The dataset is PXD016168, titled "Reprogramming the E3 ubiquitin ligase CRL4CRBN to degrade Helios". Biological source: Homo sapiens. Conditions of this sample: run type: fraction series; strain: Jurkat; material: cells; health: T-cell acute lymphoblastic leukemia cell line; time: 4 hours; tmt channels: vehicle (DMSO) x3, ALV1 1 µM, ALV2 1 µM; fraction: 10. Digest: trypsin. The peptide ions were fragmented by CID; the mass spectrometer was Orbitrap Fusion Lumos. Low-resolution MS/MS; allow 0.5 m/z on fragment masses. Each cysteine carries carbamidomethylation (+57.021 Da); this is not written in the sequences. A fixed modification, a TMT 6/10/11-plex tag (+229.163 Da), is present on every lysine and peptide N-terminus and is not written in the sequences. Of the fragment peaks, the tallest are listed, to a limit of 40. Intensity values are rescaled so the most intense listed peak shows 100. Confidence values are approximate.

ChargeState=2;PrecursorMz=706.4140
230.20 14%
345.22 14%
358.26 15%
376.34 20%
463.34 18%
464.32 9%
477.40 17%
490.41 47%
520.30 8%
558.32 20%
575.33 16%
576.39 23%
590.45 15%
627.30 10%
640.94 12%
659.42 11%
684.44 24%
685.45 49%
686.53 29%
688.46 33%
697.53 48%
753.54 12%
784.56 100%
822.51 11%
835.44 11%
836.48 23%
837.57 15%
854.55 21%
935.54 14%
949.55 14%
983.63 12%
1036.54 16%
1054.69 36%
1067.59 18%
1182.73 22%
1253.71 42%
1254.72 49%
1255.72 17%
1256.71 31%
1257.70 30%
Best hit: QAETYLTK
Match confidence: confident
Matched intensity: 31%
Bonds covered: 7 of 7
Species: Homo sapiens
Precursor neutral mass: 1410.813 Da
Peak labels:
precursor-H2O(2+): 697.53
y(7): 1054.69
y(5)-H2O: 836.48
y(5): 854.55
y(1): 376.34
b(3): 558.32
y(2): 477.40
b(7): 1036.54
y(3): 590.45
b(1): 358.26
b(6): 935.54
y(6): 983.63
y(4): 753.54
b(5): 822.51
b(4): 659.42